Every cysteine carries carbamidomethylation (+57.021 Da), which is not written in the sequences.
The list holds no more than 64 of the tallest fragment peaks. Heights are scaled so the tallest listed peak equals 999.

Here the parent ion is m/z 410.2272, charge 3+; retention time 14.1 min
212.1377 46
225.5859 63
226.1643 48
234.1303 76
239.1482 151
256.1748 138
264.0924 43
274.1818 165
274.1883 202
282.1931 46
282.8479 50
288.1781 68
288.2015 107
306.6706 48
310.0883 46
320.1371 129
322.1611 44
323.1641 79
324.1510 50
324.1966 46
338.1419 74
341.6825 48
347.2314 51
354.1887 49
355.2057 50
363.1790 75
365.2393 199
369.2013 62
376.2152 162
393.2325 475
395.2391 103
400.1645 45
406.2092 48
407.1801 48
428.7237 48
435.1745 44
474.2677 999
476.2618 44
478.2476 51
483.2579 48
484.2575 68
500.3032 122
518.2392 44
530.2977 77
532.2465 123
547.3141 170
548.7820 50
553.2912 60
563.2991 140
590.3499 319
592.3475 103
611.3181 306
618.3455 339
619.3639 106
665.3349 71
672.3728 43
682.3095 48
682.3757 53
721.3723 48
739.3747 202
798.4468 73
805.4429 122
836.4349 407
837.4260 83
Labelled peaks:
mz,ion
274.1883,y2
474.2677,y4
611.3181,y5
682.3757,y6
341.6825,y6++
739.3747,y7
836.4349,y8
256.1748,b2
393.2325,b3
547.3141,b5
618.3455,b6
478.2476,b9++
665.3349,y6-NH3
721.3723,y7-H2O
239.1482,b2-NH3
376.2152,b3-NH3
369.2013,b7-H2O++
365.2393,a3
590.3499,a6
363.1790,internal-HPGA
Top candidate: VRHPGAHAEVR (secure)
Molecular formula: C52H85N21O14; Monoisotopic mass: 1227.6585 Da; Share of listed intensity explained: 59%; Bond coverage: 7 of 10; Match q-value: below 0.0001; Source protein: FeS assembly protein SufD (sufD, A0A0H3C7S9); Position in protein: 179-189; Taxon: Caulobacter vibrioides; Observed mass: 1227.660 Da; Residues the ladder does not order: V1-R2, A8-E9, V10-R11

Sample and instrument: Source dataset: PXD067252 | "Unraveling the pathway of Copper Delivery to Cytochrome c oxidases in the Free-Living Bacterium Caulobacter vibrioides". Sample source (organism): Caulobacter vibrioides NA1000. For digestion, trypsin was used. The mass spectrometer used for acquisition was timsTOF Pro.